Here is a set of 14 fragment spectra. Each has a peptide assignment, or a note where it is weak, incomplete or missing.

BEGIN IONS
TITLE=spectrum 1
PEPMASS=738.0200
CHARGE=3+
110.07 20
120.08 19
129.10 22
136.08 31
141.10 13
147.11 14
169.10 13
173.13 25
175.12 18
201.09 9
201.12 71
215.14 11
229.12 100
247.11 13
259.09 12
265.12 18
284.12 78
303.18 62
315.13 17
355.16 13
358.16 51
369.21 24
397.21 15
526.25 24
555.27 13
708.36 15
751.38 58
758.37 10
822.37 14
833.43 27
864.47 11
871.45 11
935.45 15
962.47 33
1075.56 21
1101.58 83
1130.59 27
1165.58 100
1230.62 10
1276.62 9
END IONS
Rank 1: VEEYPADIEPGM[Oxidation]LPVHDQR isolated at M+1
Estimated probability: 0.80
Alternative assignments: VEEYPADIEP[Oxidation]GMLPVHDQR isolated at M+1, 0.10
Too few site-determining ions to place the modification firmly.
Neutral mass: 2211.038 Da (M+1 peak)
What each peak is (best match): 110.07 [H immonium], 136.08 [Y immonium], 141.10 [internal-PA-CO], 169.10 [internal-PA], 175.12 [y1], 201.12 [a2], 229.12 [b2], 259.09 [internal-EE], 284.12 [internal-PAD], 303.18 [y2], 358.16 [b3], 397.21 [internal-PADI], 526.25 [y9-NH3 2+], 555.27 [y4], 751.38 [y6], 864.47 [y7], 1101.58 [y10-CH4SO], 1165.58 [y10], 1230.62 [y11-CH4SO], 1276.62 [y11-H2O]

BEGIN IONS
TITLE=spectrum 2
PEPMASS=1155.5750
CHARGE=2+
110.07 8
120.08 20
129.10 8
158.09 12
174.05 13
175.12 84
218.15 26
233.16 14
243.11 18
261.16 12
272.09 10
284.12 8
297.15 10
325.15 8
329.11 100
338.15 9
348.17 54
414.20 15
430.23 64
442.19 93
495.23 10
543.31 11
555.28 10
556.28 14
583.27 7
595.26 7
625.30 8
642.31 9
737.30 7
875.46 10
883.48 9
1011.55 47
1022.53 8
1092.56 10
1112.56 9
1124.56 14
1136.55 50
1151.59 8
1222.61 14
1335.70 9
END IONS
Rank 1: LFENQDDLLAEFGQFLPDAK
Estimated probability: 0.90
Modified residues: none
Bond coverage: 8 of 19
Neutral mass: 2309.135 Da
What each peak is: 120.08 [F immonium], 129.10 [y1-H2O], 218.15 [y2], 233.16 [a2], 261.16 [b2], 284.12 [internal-PDA], 430.23 [y4], 543.31 [y5], 875.46 [y8], 1022.53 [y9], 1222.61 [y11], 1335.70 [y12]

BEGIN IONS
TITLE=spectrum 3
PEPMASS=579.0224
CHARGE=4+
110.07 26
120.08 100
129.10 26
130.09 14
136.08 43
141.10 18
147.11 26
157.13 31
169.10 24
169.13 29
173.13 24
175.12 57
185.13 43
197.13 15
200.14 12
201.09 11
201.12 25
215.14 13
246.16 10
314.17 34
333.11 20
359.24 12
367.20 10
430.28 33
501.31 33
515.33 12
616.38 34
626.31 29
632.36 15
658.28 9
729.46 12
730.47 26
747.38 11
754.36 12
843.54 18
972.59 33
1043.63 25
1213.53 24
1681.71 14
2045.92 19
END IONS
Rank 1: APVYGLQC[Carbamidomethyl]TAAAPLDDMAALAR with a calcium ion in place of two protons (+37.947 Da); the site is not settled
Estimated probability: 0.40
Neutral mass: 2312.060 Da
What each peak is: 136.08 [Y immonium], 141.10 [a2], 169.10 [b2], 175.12 [y1], 246.16 [y2], 359.24 [y3], 430.28 [y4], 501.31 [y5], 632.36 [y6], 747.38 [y7], 1681.71 [b16], 2045.92 [y19]

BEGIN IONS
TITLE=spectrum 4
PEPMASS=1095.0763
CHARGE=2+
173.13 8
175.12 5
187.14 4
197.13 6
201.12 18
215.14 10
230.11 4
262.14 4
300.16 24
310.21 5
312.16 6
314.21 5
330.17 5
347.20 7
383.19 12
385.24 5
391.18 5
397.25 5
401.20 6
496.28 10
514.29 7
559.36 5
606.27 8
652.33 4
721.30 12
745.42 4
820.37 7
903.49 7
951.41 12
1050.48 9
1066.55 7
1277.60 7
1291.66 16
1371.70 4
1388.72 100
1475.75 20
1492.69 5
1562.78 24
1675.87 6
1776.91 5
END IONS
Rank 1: IADITLSSPPQYSAGELVATR
Estimated probability: 0.99
Modified residues: none
Bond coverage: 13 of 20
Neutral mass: 2188.138 Da
What each peak is: 173.13 [internal-LS-CO], 175.12 [y1], 187.14 [internal-IT-CO], 197.13 [internal-IT-H2O], 201.12 [internal-LS], 215.14 [internal-IT], 300.16 [b3], 312.16 [internal-DIT-H2O], 330.17 [internal-DIT], 347.20 [y3], 385.24 [internal-LVAT], 401.20 [internal-ADIT], 496.28 [b5-H2O], 514.29 [b5], 559.36 [y5], 745.42 [y7], 903.49 [y9], 1066.55 [y10], 1291.66 [y12], 1371.70 [y13-NH3], 1388.72 [y13], 1475.75 [y14], 1562.78 [y15], 1675.87 [y16], 1776.91 [y17]

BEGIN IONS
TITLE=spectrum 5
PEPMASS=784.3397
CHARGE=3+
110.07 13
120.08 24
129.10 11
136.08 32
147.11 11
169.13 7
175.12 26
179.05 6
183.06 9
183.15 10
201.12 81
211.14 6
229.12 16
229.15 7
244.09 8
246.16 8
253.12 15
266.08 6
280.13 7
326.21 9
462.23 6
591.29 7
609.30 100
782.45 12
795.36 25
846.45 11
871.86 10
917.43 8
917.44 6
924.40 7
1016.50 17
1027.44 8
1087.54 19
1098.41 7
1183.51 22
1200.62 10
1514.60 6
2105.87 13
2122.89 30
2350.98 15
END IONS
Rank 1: DISNEELMQILSSEDPSSYR + a calcium ion in place of two protons (+37.947 Da) (site open)
Estimated probability: 0.40
Neutral mass: 2349.997 Da
What each peak is: 136.08 [Y immonium], 175.12 [y1], 201.12 [a2], 229.12 [b2], 591.29 [y5-H2O], 609.30 [y5], 1027.44 [y9], 1098.41 [b9], 2105.87 [y18-NH3], 2122.89 [y18]

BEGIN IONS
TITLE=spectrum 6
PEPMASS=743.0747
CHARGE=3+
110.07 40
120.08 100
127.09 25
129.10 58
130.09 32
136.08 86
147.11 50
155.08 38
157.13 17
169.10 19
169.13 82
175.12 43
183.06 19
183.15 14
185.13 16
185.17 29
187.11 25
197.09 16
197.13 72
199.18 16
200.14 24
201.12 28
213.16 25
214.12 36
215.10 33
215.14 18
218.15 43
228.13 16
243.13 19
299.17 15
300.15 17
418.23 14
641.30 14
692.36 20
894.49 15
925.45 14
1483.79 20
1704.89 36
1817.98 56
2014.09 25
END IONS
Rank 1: VNPVINAIAVDRYEAALAEAK
Estimated probability: 0.90
Modified residues: none
Bond coverage: 6 of 20
Neutral mass: 2226.202 Da
What each peak is: 129.10 [y1-H2O], 130.09 [y1-NH3], 136.08 [Y immonium], 147.11 [y1], 197.09 [b2-NH3], 200.14 [y2-H2O], 201.12 [y2-NH3], 214.12 [b2], 218.15 [y2], 299.17 [internal-INA], 418.23 [y4], 1704.89 [y16], 1817.98 [y17], 2014.09 [y19]

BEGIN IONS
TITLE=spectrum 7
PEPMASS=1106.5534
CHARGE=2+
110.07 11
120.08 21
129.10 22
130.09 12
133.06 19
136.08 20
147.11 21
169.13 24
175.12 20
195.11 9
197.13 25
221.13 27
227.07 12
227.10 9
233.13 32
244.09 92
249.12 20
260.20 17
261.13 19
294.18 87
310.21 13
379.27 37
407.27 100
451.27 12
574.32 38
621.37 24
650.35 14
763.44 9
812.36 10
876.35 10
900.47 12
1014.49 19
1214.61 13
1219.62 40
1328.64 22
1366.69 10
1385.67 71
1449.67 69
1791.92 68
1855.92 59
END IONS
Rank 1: DQIPPVIPM[Oxidation]NW[Dioxidation]LADGQELK
Estimated probability: 0.35
Neutral mass: 2211.092 Da
What each peak is: 129.10 [y1-H2O], 130.09 [y1-NH3], 147.11 [y1], 227.07 [b2-NH3], 244.09 [b2], 260.20 [y2], 294.18 [internal-PPV], 310.21 [internal-PVI], 407.27 [internal-IPPV], 574.32 [y5], 650.35 [b6], 763.44 [b7], 1385.67 [y12-CH4SO], 1449.67 [y12], 1791.92 [y16-CH4SO], 1855.92 [y16]

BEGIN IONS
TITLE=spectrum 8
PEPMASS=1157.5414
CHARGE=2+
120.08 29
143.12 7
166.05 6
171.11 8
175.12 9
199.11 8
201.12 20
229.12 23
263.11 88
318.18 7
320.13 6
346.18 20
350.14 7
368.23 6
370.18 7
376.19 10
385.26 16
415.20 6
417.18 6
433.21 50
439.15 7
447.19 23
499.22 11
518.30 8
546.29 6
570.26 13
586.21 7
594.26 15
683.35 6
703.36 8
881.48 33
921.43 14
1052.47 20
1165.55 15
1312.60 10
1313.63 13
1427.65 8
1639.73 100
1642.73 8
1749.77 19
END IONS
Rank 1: DLFGIQPDDFLMSMC[Carbamidomethyl]SAPLR isolated at M+1
Estimated probability: 0.99
Modified residues: carbamidomethylation on C15
Bond coverage: 12 of 19
Neutral mass: 2313.068 Da (M+1 peak)
What each peak is: 120.08 [F immonium], 143.12 [internal-GI-CO], 171.11 [internal-GI], 175.12 [y1], 201.12 [a2], 229.12 [b2], 318.18 [internal-LFG], 368.23 [y3-NH3], 376.19 [b3], 385.26 [y3], 415.20 [b4-H2O], 433.21 [b4], 518.30 [a5], 546.29 [b5], 703.36 [y6], 921.43 [y8], 1052.47 [y9], 1165.55 [y10], 1427.65 [y12], 1639.73 [y14], 1749.77 [y15-H2O]

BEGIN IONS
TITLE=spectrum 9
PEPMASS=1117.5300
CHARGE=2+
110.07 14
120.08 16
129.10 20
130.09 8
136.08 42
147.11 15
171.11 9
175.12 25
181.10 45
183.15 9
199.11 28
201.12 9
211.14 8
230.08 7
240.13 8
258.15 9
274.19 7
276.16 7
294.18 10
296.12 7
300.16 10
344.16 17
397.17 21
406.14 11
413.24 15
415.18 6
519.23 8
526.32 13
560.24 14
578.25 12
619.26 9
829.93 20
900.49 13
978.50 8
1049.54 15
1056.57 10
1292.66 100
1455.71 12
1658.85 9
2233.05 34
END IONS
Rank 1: C[Pyro-carbamidomethyl]VYLATDHELAQGYINEVR
Estimated probability: 0.40
Neutral mass: 2233.045 Da
What each peak is: 110.07 [H immonium], 136.08 [Y immonium], 175.12 [y1], 274.19 [y2], 406.14 [b3], 519.23 [b4], 978.50 [y8], 1049.54 [y9]

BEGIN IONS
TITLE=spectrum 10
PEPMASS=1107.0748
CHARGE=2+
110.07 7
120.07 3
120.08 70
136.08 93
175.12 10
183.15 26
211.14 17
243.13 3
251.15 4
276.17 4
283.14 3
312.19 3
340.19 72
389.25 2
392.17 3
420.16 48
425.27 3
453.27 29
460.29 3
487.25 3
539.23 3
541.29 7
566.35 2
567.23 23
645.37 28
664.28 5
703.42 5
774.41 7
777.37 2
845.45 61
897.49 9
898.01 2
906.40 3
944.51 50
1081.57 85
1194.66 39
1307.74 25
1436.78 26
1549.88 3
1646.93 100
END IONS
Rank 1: C[Pyro-carbamidomethyl]IYFPIELLHVAEGQALTR
Estimated probability: 0.70
Neutral mass: 2212.135 Da
What each peak is: 110.07 [H immonium], 120.08 [F immonium], 136.08 [Y immonium], 175.12 [y1], 183.15 [internal-PI-CO], 211.14 [internal-PI], 243.13 [internal-IE], 251.15 [internal-LH], 276.17 [y2], 340.19 [internal-PIE], 389.25 [y3], 392.17 [a3], 420.16 [b3], 453.27 [internal-PIEL], 460.29 [y4], 487.25 [internal-FPIE], 539.23 [a4], 541.29 [y10 2+], 567.23 [b4], 645.37 [y6], 664.28 [b5], 703.42 [internal-PIELLH], 774.41 [y7], 777.37 [b6], 845.45 [y8], 897.49 [y16 2+], 906.40 [b7], 944.51 [y9], 1081.57 [y10], 1194.66 [y11], 1307.74 [y12], 1436.78 [y13], 1549.88 [y14], 1646.93 [y15]

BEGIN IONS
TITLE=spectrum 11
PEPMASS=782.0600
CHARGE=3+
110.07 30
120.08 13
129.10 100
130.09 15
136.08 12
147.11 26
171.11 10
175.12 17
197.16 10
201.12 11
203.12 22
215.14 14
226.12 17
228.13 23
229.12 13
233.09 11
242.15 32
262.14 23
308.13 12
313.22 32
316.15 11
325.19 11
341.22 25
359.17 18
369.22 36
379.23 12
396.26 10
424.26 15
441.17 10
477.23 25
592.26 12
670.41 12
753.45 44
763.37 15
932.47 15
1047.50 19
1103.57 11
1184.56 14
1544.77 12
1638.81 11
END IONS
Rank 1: KLDSVEITC[Carbamidomethyl]LHDNLIDSQDK isolated at M+1
Estimated probability: 0.90
Modified residues: carbamidomethylation on C9
Bond coverage: 9 of 19
Neutral mass: 2343.158 Da (M+1 peak)
What each peak is: 110.07 [H immonium], 129.10 [y1-H2O], 130.09 [y1-NH3], 147.11 [y1], 262.14 [y2], 316.15 [internal-LDS], 341.22 [internal-NLI], 477.23 [y4], 592.26 [y5], 763.37 [b13 2+], 932.47 [y8], 1047.50 [y9], 1184.56 [y10], 1638.81 [b14]

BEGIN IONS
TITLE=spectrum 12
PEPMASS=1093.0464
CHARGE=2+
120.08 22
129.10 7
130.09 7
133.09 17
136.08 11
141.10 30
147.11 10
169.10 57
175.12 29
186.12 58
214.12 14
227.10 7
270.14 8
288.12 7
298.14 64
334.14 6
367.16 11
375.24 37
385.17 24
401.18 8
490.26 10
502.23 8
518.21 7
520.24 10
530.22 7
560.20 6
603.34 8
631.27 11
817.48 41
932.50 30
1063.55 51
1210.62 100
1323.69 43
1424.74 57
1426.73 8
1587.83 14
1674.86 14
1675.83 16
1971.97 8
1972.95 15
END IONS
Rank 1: NVPAESYTLFMDTLLDTVR
Estimated probability: 0.99
Modified residues: none
Bond coverage: 11 of 18
Neutral mass: 2184.078 Da
What each peak is: 120.08 [F immonium], 136.08 [Y immonium], 141.10 [internal-PA-CO], 169.10 [internal-PA], 175.12 [y1], 186.12 [a2], 214.12 [b2], 288.12 [internal-AES], 298.14 [internal-PAE], 375.24 [y3], 385.17 [internal-PAES], 490.26 [y4], 603.34 [y5], 817.48 [y7], 932.50 [y8], 1063.55 [y9], 1210.62 [y10], 1323.69 [y11], 1424.74 [y12], 1971.97 [y17]

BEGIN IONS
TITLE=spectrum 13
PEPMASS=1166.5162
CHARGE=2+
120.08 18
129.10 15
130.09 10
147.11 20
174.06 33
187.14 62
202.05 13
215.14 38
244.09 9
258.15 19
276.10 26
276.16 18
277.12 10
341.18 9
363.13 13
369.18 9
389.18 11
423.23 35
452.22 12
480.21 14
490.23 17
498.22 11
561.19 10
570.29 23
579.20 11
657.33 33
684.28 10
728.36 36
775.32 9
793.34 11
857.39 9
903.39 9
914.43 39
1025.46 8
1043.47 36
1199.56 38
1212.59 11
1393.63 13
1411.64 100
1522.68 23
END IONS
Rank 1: TLGW[Dioxidation]STDQPDGVEGEASFFEK
Estimated probability: 0.90
Modified residues: dioxidation on W4
Bond coverage: 13 of 20
Neutral mass: 2331.018 Da
What each peak is: 120.08 [F immonium], 129.10 [y1-H2O], 130.09 [y1-NH3], 147.11 [y1], 187.14 [a2], 215.14 [b2], 244.09 [internal-DQ], 258.15 [y2-H2O], 276.10 [internal-GW[Dioxidation]], 276.16 [y2], 277.12 [internal-FE], 363.13 [internal-GW[Dioxidation]S], 369.18 [internal-PDGV], 389.18 [internal-LGW[Dioxidation]], 423.23 [y3], 490.23 [b4], 498.22 [internal-PDGVE], 570.29 [y4], 657.33 [y5], 728.36 [y6], 775.32 [b7-H2O], 793.34 [b7], 903.39 [b8-H2O], 914.43 [y8], 1025.46 [y9-H2O], 1043.47 [y9], 1199.56 [y11], 1393.63 [y13-H2O], 1411.64 [y13], 1522.68 [y14-NH3]

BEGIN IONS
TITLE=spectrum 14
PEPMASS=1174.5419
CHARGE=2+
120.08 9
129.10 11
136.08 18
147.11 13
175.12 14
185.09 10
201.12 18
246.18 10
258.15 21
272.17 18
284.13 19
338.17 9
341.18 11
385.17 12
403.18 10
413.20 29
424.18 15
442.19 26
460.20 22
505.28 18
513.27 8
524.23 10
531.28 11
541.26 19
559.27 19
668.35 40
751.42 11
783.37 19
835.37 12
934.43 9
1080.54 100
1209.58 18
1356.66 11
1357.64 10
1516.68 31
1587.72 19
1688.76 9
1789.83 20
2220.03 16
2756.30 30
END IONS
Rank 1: N[Deamidated]SVTGVTTAC[Carbamidomethyl]FEPSLDYC[Carbamidomethyl]VVK
Estimated probability: 0.98
Modified residues: deamidation on N1, carbamidomethylation on C10 and carbamidomethylation on C18
Bond coverage: 14 of 20
Neutral mass: 2347.069 Da
What each peak is: 120.08 [F immonium], 129.10 [y1-H2O], 136.08 [Y immonium], 147.11 [y1], 185.09 [internal-PS], 201.12 [internal-VT], 246.18 [y2], 258.15 [internal-VTG], 284.13 [b3-H2O], 385.17 [b4-H2O], 403.18 [b4], 413.20 [internal-PSLD], 442.19 [b5-H2O], 460.20 [b5], 505.28 [y4], 531.28 [a6], 541.26 [b6-H2O], 559.27 [b6], 668.35 [y5], 783.37 [y6], 1080.54 [y9], 1209.58 [y10], 1356.66 [y11], 1516.68 [y12], 1587.72 [y13], 1688.76 [y14], 1789.83 [y15]

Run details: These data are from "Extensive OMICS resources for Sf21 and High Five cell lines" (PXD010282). Species listed for the study: Spodoptera frugiperda and Trichoplusia ni. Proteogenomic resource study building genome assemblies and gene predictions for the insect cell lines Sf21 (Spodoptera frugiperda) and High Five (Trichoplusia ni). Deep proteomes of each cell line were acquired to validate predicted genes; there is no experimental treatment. The digest was prepared with trypsin. Where isotope peaks gave a fragment's charge, it was converted to its singly charged m/z.